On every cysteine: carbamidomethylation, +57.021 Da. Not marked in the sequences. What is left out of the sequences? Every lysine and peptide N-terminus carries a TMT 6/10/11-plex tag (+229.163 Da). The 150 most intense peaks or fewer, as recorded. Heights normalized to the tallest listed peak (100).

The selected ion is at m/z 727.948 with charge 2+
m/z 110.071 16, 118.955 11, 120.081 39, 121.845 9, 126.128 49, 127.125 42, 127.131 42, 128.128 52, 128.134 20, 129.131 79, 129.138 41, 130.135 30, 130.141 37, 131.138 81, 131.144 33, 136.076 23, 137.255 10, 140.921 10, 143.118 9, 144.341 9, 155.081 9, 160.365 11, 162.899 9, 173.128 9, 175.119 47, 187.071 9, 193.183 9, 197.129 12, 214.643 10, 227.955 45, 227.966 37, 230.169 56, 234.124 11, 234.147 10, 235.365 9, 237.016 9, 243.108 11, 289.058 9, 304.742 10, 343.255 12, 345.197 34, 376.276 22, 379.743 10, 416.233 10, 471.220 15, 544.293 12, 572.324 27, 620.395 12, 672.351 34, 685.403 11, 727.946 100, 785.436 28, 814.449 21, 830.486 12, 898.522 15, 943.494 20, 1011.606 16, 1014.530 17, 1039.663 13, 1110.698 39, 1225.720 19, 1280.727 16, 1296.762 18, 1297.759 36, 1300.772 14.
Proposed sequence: DAQQLIIGLVR (confidence 0.99)
Mods: only the fixed ones; Formula: C62[13C]4H116N17[15N]O18; Theoretical neutral mass: 1453.8820 Da; Explained intensity: 59%; Bond coverage: 8 of 10; Residues whose order the peaks leave open: G8-V10
Ions assigned:
175.119	y_1
1039.663	y_9
1110.698	y_10
345.197	b_1
416.233	b_2
544.293	b_3
672.351	b_4
785.436	b_5
898.522	b_6
1011.606	b_7
727.946	p(2+)
230.169	intact tag
126.128	reporter
127.125	reporter
127.131	reporter
128.128	reporter
128.134	reporter
129.131	reporter
129.138	reporter
130.135	reporter
130.141	reporter
131.138	reporter
131.144	reporter

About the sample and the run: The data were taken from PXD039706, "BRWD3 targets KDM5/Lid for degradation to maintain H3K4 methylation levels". The sample was obtained from Drosophila melanogaster. Sample conditions: material: embryos; time: 18-24 h after egg laying; extract: anti-HA immunoprecipitation; mixed conditions: BRWD3-HA IP and Oregon-R control IP, 3 replicates each. Protease for the digest: trypsin. Instrument used: Orbitrap Fusion. Fragmentation used: HCD.